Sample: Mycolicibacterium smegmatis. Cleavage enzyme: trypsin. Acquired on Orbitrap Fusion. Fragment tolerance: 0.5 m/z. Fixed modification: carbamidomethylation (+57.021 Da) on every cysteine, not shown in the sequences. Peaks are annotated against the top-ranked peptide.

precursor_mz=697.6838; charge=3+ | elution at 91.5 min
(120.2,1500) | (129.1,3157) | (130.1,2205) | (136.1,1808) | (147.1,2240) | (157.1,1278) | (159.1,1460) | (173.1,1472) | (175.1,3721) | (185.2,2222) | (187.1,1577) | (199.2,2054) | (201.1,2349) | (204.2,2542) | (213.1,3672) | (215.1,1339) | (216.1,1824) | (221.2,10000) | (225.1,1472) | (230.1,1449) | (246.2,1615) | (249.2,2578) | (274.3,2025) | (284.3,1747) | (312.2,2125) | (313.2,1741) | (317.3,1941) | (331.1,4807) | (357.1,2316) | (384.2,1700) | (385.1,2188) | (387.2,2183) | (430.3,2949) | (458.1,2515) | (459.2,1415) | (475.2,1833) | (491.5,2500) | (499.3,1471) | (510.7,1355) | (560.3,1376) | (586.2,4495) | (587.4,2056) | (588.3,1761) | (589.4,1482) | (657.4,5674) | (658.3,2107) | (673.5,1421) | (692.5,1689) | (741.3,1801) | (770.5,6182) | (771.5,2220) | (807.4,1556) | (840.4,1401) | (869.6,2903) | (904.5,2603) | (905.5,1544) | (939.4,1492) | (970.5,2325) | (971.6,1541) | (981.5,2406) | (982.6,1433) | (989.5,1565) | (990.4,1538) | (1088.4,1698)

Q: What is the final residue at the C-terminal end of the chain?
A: Residue: lysine (K).

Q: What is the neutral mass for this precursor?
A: Result 2090.030 Da; calc: (m/z − 1.00728) × 3.

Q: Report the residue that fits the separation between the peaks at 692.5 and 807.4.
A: Subtraction gives 114.9, which matches the residue mass of aspartate (D) (115.0).

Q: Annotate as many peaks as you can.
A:
y(1)	147.1
y(2)	204.2
y(3)	317.3
y(4)	430.3
y(6)	692.5
y(7)	807.4
y(8)	904.5
y(12)^2	673.5
b(2)	249.2
b(8)	989.5
b(9)	1088.4
y(1)-18	129.1
y(2)-17	187.1
a(2)	221.2
imm(F)	120.2
imm(Y)	136.1
imm(W)	159.1
y(8) M+1	905.5

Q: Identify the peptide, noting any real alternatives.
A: TFACEHWGVVPDVYLLGK
Confidence: secure, 99%
Competing matches: none

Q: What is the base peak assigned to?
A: The ion a(2) accounts for m/z 221.2: the first 2 residues (TF), charge 1+, minus CO.

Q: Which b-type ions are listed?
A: b2, b8 and b9.